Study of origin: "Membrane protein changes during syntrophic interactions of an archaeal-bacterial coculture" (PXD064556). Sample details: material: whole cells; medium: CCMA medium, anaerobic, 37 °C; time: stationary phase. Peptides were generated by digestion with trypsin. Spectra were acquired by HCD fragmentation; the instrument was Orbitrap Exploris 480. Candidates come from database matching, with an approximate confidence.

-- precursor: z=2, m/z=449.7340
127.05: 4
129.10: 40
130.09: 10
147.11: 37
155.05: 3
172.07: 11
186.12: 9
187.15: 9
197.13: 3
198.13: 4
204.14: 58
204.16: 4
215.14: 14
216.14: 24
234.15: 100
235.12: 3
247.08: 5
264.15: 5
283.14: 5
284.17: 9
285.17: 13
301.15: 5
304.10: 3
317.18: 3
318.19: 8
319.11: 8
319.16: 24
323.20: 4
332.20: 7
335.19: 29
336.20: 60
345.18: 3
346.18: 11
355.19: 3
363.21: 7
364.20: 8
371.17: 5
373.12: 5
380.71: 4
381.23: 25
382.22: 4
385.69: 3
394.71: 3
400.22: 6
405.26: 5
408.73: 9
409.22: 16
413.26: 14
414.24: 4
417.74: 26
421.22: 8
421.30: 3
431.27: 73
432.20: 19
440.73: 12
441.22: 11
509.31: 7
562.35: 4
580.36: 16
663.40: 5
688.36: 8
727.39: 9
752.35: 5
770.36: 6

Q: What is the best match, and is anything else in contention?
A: GNM[Oxidation]AKPHK [almost certain, 99%]

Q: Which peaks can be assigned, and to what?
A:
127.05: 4 ?
129.10: 40 y1-H2O
130.09: 10 y1-NH3
147.11: 37 y1
155.05: 3 b2-NH3
172.07: 11 b2
186.12: 9 ?
187.15: 9 ?
197.13: 3 ?
198.13: 4 ?
204.14: 58 ?
204.16: 4 ?
215.14: 14 ?
216.14: 24 ?
234.15: 100 ?
235.12: 3 ?
247.08: 5 ?
264.15: 5 ?
283.14: 5 ?
284.17: 9 ?
285.17: 13 ?
301.15: 5 ?
304.10: 3 ?
317.18: 3 ?
318.19: 8 ?
319.11: 8 b3
319.16: 24 ?
323.20: 4 ?
332.20: 7 y6-CH4SO 2+
335.19: 29 ?
336.20: 60 ?
345.18: 3 ?
346.18: 11 ?
355.19: 3 ?
363.21: 7 y3-H2O
364.20: 8 y6 2+
371.17: 5 ?
373.12: 5 b4-NH3
380.71: 4 ?
381.23: 25 y3
382.22: 4 ?
385.69: 3 ?
394.71: 3 ?
400.22: 6 ?
405.26: 5 ?
408.73: 9 ?
409.22: 16 ?
413.26: 14 ?
414.24: 4 ?
417.74: 26 precursor-CH4SO 2+
421.22: 8 y7 2+
421.30: 3 ?
431.27: 73 ?
432.20: 19 ?
440.73: 12 precursor-H2O 2+
441.22: 11 precursor-NH3 2+
509.31: 7 y4
562.35: 4 ?
580.36: 16 y5
663.40: 5 ?
688.36: 8 b7-CH4SO
727.39: 9 y6
752.35: 5 b7
770.36: 6 ?

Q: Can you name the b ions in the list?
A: b2, b3 and b7.

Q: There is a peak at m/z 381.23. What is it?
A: The peak at m/z 381.23 is y3: the last 3 residues (PHK), charge 1+.

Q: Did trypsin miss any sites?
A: Zero.

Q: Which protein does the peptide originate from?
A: H(2)/formate:CoB-CoM heterodisulfide,ferredoxin reductase subunit C2 (hdrC2, Q6LYD7, Methanococcus maripaludis), residues 108 to 115.